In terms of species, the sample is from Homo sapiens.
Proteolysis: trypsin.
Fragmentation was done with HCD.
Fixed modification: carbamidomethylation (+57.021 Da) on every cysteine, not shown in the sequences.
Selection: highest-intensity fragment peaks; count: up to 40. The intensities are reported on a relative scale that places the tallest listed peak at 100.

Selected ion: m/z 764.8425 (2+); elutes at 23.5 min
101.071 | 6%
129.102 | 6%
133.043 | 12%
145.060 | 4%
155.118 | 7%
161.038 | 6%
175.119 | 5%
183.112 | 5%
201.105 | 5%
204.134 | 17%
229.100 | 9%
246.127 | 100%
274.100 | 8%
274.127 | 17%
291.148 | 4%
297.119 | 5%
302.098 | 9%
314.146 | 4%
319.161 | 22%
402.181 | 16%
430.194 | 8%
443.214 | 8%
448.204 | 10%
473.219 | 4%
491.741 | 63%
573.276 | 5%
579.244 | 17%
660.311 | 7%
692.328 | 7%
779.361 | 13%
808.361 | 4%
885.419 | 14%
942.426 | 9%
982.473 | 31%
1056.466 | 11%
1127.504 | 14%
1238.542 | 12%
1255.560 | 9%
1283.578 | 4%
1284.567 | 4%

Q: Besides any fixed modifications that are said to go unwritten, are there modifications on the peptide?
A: Modified: yes (deamidation on N11).

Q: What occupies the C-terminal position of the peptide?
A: K = lysine.

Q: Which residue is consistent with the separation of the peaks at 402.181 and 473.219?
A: The gap equals 71.038 and corresponds to alanine (A), which has a residue mass of 71.037.

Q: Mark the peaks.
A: 204.134 (y2 +GK); 319.161 (y3 +N(deam)); 448.204 (y4 +E); 579.244 (y5 +M); 692.328 (y6 +L); 779.361 (y7 +S); 942.426 (y8 +Y); 1056.466 (y9 +N); 1127.504 (y10 +A); 1255.560 (y11 +Q); 402.181 (b3 +CIQ); 473.219 (b4 +A); 129.102 (y1-H2O); 430.194 (y4-H2O); 1238.542 (y11-NH3); 133.043 (a1); 246.127 (a2); 302.098 (int EN(deam)G); 314.146 (int QAN); 101.071 (Q immonium)

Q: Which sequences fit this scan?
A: CIQANYSLMEN(deam)GK, probability 99%

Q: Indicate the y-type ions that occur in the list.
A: y2, y3, y4, y5, y6, y7, y8, y9, y10 and y11.